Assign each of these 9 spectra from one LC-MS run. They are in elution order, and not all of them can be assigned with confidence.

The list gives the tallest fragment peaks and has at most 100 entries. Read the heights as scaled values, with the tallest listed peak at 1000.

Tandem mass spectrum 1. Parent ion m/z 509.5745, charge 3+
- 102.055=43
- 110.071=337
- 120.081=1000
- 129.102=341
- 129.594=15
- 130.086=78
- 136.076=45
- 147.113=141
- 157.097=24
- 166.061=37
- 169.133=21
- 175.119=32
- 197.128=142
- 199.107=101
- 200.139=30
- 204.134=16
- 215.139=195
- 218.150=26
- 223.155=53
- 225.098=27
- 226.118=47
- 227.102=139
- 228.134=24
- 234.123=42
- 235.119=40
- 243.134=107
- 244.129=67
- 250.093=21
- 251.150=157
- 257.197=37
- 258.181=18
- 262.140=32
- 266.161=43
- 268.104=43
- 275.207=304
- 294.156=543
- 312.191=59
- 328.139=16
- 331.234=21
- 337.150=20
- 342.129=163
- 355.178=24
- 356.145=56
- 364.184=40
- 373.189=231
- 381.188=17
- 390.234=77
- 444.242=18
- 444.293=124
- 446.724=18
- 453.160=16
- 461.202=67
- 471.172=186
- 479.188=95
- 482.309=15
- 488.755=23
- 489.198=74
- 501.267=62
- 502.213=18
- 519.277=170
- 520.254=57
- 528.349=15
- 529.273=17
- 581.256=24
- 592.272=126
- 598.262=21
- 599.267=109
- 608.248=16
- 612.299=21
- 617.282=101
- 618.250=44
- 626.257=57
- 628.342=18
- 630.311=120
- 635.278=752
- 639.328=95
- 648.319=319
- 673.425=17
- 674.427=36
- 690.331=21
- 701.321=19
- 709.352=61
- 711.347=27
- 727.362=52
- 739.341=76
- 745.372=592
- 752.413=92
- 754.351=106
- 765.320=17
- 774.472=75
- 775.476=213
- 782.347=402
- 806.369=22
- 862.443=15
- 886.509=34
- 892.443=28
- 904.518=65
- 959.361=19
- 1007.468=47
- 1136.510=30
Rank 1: (+43.01)-LHPEDFPEEDKK
Estimated confidence: high, 99%
Could also be: none close
Fragment ions:
147.113,y_1
275.207,y_2
390.234,y_3
519.277,y_4
648.319,y_5
745.372,y_6
373.189,y_6²⁺
892.443,y_7
446.724,y_7²⁺
1007.468,y_8
1136.510,y_9
617.282,y_10²⁺
157.097,b_1
294.156,b_2
520.254,b_4
635.278,b_5
782.347,b_6
130.086,y_1-NH3
257.197,y_2-H2O
258.181,y_2-NH3
129.594,y_2-NH3²⁺
501.267,y_4-H2O
630.311,y_5-H2O
727.362,y_6-H2O
364.184,y_6-H2O²⁺
129.102,a_1
266.161,a_2
754.351,a_6
199.107,PE-CO internal
227.102,PE internal
235.119,HP internal
244.129,DK internal
342.129,PED internal
356.145,PEE internal
471.172,PEED internal
479.188,HPED internal
489.198,PEDF internal
502.213,EEDK internal
599.267,PEEDK internal
102.055,imm. E
110.071,imm. H
120.081,imm. F

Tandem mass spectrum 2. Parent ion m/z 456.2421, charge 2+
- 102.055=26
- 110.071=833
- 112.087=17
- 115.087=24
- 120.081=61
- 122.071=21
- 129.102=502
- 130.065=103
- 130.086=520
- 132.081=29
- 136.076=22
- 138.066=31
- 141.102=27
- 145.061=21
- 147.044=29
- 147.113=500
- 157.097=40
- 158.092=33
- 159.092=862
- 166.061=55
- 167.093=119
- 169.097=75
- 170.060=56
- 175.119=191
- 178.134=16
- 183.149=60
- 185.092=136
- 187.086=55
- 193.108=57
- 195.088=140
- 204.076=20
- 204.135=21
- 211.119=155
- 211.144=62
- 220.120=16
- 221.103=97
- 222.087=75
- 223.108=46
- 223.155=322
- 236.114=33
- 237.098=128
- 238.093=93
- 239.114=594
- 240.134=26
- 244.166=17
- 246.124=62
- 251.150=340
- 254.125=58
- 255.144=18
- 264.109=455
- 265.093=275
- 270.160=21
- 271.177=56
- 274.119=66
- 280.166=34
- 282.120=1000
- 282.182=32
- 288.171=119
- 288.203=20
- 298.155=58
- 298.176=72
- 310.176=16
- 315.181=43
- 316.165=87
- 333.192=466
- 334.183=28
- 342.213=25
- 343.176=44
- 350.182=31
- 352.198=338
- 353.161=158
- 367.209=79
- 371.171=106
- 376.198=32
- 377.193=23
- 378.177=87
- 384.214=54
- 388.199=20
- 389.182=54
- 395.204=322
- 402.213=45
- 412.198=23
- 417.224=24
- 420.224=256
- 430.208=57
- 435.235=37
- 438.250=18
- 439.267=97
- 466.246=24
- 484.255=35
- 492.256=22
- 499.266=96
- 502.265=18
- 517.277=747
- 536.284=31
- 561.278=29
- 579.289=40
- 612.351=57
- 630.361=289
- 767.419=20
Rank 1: (+43.01)-THLPSWK
Estimated confidence: high, 99%
Could also be: none close
Fragment ions:
147.113,y_1
333.192,y_2
420.224,y_3
517.277,y_4
630.361,y_5
767.419,y_6
384.214,y_6²⁺
145.061,b_1
282.120,b_2
395.204,b_3
492.256,b_4
579.289,b_5
129.102,y_1-H2O
130.086,y_1-NH3
315.181,y_2-H2O
316.165,y_2-NH3
402.213,y_3-H2O
499.266,y_4-H2O
612.351,y_5-H2O
264.109,b_2-H2O
377.193,b_3-H2O
561.278,b_5-H2O
254.125,a_2
367.209,a_3
157.097,PS-CO internal
183.149,LP-CO internal
185.092,PS internal
211.144,LP internal
223.155,HL-CO internal
246.124,SW-CO internal
251.150,HL internal
274.119,SW internal
280.166,LPS-H2O internal
298.176,LPS internal
353.161,PSW-H2O internal
371.171,PSW internal
435.235,HLPS internal
484.255,LPSW internal
110.071,imm. H
159.092,imm. W

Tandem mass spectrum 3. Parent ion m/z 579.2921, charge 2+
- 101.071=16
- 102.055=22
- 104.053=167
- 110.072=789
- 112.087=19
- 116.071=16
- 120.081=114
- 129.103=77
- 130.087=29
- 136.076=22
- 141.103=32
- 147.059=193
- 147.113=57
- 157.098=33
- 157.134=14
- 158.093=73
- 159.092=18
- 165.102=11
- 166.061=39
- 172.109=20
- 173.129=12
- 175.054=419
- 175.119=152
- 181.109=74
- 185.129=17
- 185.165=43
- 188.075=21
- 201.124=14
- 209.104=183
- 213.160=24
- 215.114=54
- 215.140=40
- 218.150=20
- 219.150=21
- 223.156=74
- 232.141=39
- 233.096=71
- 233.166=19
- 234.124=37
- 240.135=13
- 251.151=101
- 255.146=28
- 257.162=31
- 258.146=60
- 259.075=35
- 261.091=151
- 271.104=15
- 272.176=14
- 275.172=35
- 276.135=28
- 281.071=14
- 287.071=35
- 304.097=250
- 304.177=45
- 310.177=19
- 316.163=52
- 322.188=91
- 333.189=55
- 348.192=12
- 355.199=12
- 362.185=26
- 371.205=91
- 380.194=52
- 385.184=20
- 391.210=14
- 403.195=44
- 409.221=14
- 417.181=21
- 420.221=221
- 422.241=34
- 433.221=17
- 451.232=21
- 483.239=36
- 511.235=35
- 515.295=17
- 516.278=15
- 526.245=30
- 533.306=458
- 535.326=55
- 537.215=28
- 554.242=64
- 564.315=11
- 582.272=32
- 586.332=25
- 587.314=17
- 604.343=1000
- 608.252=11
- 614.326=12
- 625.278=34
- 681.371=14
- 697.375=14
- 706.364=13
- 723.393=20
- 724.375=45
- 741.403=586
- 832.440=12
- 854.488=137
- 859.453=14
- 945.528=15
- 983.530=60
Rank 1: (+43.01)-MELHALSTGR
Estimated confidence: high, 99%
Could also be: none close
Fragment ions:
175.119,y_1
232.141,y_2
333.189,y_3
420.221,y_4
533.306,y_5
604.343,y_6
741.403,y_7
371.205,y_7²⁺
854.488,y_8
983.530,y_9
175.054,b_1
304.097,b_2
417.181,b_3
554.242,b_4
625.278,b_5
158.093,y_1-NH3
215.114,y_2-NH3
316.163,y_3-NH3
403.195,y_4-NH3
515.295,y_5-H2O
516.278,y_5-NH3
586.332,y_6-H2O
587.314,y_6-NH3
723.393,y_7-H2O
724.375,y_7-NH3
147.059,a_1
526.245,a_4
157.134,AL-CO internal
173.129,LS-CO internal
181.109,HA-CO internal
185.129,AL internal
201.124,LS internal
209.104,HA internal
223.156,LH-CO internal
251.151,LH internal
322.188,LHA internal
362.185,ELH-H2O internal
380.194,ELH internal
409.221,HALS internal
451.232,ELHA internal
102.055,imm. E
104.053,imm. M
110.072,imm. H
112.087,imm. R-NH3

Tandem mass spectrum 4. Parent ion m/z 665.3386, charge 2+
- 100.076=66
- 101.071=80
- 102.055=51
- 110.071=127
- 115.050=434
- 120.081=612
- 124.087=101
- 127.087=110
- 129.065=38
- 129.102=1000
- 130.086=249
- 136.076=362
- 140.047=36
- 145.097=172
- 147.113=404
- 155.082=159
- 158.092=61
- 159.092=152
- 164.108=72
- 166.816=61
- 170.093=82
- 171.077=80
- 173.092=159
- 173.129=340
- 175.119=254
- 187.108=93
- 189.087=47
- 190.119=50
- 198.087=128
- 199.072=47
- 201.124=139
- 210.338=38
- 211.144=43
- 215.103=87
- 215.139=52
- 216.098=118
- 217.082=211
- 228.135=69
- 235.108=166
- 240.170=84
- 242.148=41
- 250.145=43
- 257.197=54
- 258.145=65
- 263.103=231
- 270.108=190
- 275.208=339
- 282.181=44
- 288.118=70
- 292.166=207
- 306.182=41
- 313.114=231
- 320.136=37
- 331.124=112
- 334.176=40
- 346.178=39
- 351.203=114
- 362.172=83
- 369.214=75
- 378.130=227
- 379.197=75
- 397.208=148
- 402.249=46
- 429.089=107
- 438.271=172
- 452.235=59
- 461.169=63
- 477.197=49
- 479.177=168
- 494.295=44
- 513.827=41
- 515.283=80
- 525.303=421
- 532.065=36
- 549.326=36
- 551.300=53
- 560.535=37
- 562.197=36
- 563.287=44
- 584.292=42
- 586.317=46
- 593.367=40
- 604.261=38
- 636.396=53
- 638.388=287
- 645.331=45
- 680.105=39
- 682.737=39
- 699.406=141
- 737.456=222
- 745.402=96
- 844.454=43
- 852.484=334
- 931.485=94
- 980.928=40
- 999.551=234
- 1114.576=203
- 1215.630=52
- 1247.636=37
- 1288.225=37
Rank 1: (+43.01)-ATDFDVLSYKK
Estimated confidence: high, 99%
Could also be: none close
Fragment ions:
147.113,y_1
275.208,y_2
438.271,y_3
525.303,y_4
638.388,y_5
737.456,y_6
852.484,y_7
999.551,y_8
1114.576,y_9
1215.630,y_10
115.050,b_1
216.098,b_2
331.124,b_3
129.102,y_1-H2O
130.086,y_1-NH3
257.197,y_2-H2O
198.087,b_2-H2O
313.114,b_3-H2O
362.172,FDV internal
378.130,DFD internal
379.197,SYK internal
477.197,DFDV internal
479.177,TDFD internal
120.081,imm. F
136.076,imm. Y

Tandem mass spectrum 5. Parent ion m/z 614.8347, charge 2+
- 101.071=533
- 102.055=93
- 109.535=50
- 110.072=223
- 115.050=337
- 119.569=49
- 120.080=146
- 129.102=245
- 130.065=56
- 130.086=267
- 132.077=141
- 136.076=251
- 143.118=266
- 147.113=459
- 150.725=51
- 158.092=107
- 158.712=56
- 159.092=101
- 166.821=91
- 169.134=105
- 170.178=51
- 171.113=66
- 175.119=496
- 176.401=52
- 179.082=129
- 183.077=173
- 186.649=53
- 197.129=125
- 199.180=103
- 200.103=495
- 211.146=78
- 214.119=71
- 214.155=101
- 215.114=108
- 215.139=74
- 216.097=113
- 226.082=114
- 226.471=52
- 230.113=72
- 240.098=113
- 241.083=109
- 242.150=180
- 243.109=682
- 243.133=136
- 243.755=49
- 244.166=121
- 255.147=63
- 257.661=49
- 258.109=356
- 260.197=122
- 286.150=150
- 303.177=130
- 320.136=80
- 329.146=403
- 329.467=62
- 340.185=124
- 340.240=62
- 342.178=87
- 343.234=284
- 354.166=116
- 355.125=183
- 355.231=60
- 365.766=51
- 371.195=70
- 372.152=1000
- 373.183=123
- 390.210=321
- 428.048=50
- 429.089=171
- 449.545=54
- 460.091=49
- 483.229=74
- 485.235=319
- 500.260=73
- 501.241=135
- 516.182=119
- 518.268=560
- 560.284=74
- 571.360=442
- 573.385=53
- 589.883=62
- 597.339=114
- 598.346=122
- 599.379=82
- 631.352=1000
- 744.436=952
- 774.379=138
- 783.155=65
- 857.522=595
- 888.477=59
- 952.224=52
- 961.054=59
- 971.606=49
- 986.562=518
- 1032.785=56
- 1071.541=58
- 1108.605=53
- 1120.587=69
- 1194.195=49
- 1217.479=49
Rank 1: (+43.01)-AQELLLQSQR
Estimated confidence: high, 99%
Could also be: none close
Fragment ions:
175.119,y_1
303.177,y_2
390.210,y_3
518.268,y_4
631.352,y_5
744.436,y_6
857.522,y_7
986.562,y_8
115.050,b_1
243.109,b_2
372.152,b_3
485.235,b_4
158.092,y_1-NH3
286.150,y_2-NH3
373.183,y_3-NH3
500.260,y_4-H2O
501.241,y_4-NH3
226.082,b_2-NH3
355.125,b_3-NH3
215.114,a_2
214.155,LQ-CO internal
215.139,EL-CO internal
216.097,QS internal
230.113,QE-CO internal
240.098,QE-H2O internal
242.150,LQ internal
243.133,EL internal
258.109,QE internal
371.195,QEL internal
101.071,imm. Q
102.055,imm. E

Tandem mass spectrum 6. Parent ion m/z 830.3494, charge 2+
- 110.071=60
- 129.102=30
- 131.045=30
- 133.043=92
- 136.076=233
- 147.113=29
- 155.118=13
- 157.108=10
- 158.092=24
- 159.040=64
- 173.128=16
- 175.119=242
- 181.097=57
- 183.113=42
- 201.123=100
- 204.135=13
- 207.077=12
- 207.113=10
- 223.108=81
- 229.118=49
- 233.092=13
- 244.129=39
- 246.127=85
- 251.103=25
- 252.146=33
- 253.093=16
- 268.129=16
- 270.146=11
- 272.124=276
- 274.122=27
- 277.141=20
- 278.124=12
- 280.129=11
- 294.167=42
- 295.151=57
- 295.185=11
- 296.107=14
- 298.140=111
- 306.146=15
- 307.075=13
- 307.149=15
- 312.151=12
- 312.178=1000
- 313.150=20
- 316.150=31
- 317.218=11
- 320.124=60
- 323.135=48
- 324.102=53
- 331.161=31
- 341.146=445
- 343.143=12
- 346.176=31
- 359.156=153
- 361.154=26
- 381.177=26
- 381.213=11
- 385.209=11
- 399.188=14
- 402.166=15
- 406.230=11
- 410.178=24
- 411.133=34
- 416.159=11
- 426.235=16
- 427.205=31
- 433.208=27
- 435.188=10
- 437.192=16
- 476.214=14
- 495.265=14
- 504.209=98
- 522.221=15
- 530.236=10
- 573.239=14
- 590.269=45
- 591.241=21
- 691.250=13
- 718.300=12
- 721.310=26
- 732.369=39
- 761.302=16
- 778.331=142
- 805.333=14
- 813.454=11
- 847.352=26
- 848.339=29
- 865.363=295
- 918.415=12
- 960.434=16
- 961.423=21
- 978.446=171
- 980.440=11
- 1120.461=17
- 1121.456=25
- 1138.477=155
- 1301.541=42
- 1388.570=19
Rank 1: (+43.01)-DLSYC(+57.02)LSGMYDHR
Estimated confidence: high, 99%
Could also be: none close
Fragment ions:
175.119,y_1
312.178,y_2
427.205,y_3
590.269,y_4
721.310,y_5
778.331,y_6
865.363,y_7
978.446,y_8
1138.477,y_9
1301.541,y_10
1388.570,y_11
159.040,b_1
272.124,b_2
359.156,b_3
522.221,b_4
157.108,y_1-H2O
158.092,y_1-NH3
294.167,y_2-H2O
295.151,y_2-NH3
410.178,y_3-NH3
573.239,y_4-NH3
761.302,y_6-NH3
847.352,y_7-H2O
848.339,y_7-NH3
960.434,y_8-H2O
961.423,y_8-NH3
1120.461,y_9-H2O
1121.456,y_9-NH3
341.146,b_3-H2O
504.209,b_4-H2O
131.045,a_1
244.129,a_2
331.161,a_3
173.128,LS-CO internal
183.113,LS-H2O internal
201.123,LS internal
223.108,SY-CO internal
233.092,SY-H2O internal
246.127,C(+57.02)L-CO internal
251.103,SY internal
253.093,DH internal
274.122,C(+57.02)L internal
296.107,YC(+57.02)-CO internal
324.102,YC(+57.02) internal
343.143,C(+57.02)LS-H2O internal
361.154,C(+57.02)LS internal
411.133,SYC(+57.02) internal
416.159,YDH internal
110.071,imm. H
133.043,imm. C(cam)
136.076,imm. Y

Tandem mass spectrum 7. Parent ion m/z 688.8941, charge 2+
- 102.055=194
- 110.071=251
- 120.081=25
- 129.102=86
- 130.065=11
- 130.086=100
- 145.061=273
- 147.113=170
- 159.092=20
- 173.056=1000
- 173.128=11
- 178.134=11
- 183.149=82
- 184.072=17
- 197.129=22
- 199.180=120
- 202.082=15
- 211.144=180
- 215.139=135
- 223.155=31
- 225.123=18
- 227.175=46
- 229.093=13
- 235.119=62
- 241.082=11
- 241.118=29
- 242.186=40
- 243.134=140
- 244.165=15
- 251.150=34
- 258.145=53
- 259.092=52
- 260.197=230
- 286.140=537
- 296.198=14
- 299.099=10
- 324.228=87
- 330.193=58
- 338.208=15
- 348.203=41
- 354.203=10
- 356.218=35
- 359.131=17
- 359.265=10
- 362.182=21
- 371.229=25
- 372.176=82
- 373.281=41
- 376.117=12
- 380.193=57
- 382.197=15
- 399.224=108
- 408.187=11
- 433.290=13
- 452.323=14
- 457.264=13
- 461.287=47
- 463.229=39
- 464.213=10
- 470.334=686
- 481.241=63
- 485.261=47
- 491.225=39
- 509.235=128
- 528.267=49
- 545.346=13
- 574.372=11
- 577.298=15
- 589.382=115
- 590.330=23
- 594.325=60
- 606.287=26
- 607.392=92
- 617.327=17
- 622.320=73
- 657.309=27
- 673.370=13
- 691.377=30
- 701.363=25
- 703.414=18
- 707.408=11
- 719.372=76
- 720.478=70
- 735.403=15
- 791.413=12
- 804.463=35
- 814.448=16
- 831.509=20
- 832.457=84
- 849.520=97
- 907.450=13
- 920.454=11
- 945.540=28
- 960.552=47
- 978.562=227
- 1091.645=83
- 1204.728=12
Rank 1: (+43.01)-ELIEELHPIIK
Estimated confidence: high, 99%
Could also be: none close
Fragment ions:
147.113,y_1
260.197,y_2
373.281,y_3
470.334,y_4
607.392,y_5
720.478,y_6
849.520,y_7
978.562,y_8
1091.645,y_9
1204.728,y_10
173.056,b_1
286.140,b_2
399.224,b_3
528.267,b_4
657.309,b_5
907.450,b_7
129.102,y_1-H2O
130.086,y_1-NH3
242.186,y_2-H2O
452.323,y_4-H2O
831.509,y_7-H2O
960.552,y_8-H2O
145.061,a_1
258.145,a_2
371.229,a_3
183.149,PI-CO internal
199.180,LI-CO internal
211.144,PI internal
215.139,IE-CO internal
223.155,LH-CO internal
225.123,IE-H2O internal
227.175,LI internal
235.119,HP internal
241.082,EE-H2O internal
243.134,IE internal
251.150,LH internal
259.092,EE internal
324.228,PII internal
338.208,LIE-H2O internal
348.203,LHP internal
356.218,LIE internal
362.182,ELH-H2O internal
372.176,IEE internal
380.193,ELH internal
461.287,LHPI internal
485.261,LIEE internal
509.235,EELH internal
102.055,imm. E
110.071,imm. H

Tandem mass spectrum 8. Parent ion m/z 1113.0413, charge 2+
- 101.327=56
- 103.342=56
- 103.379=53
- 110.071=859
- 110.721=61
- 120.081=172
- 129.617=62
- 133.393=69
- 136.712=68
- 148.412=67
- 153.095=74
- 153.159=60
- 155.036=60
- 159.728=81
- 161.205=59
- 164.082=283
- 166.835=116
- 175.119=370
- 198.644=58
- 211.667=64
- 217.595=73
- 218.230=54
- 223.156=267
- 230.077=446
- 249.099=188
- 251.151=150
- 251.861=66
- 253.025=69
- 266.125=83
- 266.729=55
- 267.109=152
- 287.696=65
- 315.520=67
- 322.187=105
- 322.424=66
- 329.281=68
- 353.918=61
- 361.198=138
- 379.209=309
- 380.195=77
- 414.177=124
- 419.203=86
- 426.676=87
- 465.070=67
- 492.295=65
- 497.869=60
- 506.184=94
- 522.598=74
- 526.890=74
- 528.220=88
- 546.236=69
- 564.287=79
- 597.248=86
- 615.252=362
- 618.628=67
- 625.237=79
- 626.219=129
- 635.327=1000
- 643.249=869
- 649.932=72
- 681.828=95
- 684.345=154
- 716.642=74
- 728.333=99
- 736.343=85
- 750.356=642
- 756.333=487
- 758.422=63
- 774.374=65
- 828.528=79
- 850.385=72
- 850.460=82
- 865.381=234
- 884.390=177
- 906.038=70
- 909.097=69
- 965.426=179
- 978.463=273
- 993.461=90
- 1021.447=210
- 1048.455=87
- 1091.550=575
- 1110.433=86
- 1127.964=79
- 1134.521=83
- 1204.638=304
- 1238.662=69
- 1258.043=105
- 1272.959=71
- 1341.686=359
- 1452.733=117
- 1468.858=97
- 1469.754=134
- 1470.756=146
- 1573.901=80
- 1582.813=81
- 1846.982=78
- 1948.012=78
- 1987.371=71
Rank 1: N(+0.98)NFEHIQHIIIDDAQNFR
Estimated confidence: low, 55%
Could also be: NN(+0.98)FEHIQHIIIDDAQNFR (low, 40%)
Localization is not certain.
Fragment ions for the leading candidate:
175.119,y_1
322.187,y_2
564.287,y_4
635.327,y_5
750.356,y_6
865.381,y_7
978.463,y_8
1091.550,y_9
1204.638,y_10
1341.686,y_11
1469.754,y_12
230.077,b_2
506.184,b_4
643.249,b_5
756.333,b_6
884.390,b_7
1021.447,b_8
1134.521,b_9
419.203,y_3-NH3
1452.733,y_12-NH3
625.237,b_5-H2O
626.219,b_5-NH3
615.252,a_5
728.333,a_6
993.461,a_8
223.156,HI-CO internal
249.099,EH-H2O internal
251.151,HI internal
266.125,QH internal
267.109,EH internal
379.209,HIQ internal
380.195,EHI internal
414.177,FEH internal
492.295,IQHI internal
528.220,NFEH internal
110.071,imm. H
120.081,imm. F
1470.756,y_12 iso1

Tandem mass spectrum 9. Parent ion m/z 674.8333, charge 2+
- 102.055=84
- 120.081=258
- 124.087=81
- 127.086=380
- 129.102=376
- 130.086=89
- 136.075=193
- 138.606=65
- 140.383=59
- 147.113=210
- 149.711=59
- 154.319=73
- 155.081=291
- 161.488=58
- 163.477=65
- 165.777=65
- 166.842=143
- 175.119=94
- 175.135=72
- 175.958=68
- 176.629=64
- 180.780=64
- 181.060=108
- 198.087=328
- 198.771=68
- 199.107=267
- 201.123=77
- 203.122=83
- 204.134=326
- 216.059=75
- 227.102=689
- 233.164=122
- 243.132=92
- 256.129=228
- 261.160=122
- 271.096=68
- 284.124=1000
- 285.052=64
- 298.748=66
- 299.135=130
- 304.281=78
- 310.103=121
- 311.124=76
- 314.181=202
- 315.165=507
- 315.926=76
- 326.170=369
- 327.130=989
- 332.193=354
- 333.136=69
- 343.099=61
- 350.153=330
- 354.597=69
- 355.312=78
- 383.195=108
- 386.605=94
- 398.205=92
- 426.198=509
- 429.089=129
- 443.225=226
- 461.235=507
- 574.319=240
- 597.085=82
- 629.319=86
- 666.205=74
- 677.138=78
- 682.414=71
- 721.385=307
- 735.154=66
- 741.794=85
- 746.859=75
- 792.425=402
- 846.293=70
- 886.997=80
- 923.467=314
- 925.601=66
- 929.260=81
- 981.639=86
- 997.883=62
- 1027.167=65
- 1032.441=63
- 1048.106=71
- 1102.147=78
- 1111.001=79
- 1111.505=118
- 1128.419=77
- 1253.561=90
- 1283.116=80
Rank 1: (+43.01)-GPEVMAFIEQGK
Estimated confidence: high, 99%
Could also be: none close
Fragment ions:
147.113,y_1
204.134,y_2
332.193,y_3
461.235,y_4
574.319,y_5
721.385,y_6
792.425,y_7
923.467,y_8
198.087,b_2
327.130,b_3
426.198,b_4
129.102,y_1-H2O
130.086,y_1-NH3
314.181,y_3-H2O
315.165,y_3-NH3
443.225,y_4-H2O
299.135,a_3
398.205,a_4
326.170,PEV internal
350.153,MAF internal
102.055,imm. E
120.081,imm. F

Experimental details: Species sampled: Homo sapiens. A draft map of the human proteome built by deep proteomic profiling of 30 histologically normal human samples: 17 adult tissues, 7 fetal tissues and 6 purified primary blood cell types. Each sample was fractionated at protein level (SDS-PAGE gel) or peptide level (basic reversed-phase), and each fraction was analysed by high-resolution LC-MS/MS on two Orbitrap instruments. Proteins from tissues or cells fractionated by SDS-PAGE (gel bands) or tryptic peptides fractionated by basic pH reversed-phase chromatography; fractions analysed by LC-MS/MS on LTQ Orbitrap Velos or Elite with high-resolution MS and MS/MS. Sample conditions: clinical group: histologically normal; time: adult; material: CD4+ T cells; extract: basic reversed-phase peptide fractionation; method: basic reversed-phase fractionation, LTQ Orbitrap Velos; fraction: 07. Digestion protease: trypsin. The experiment used HCD for fragmentation.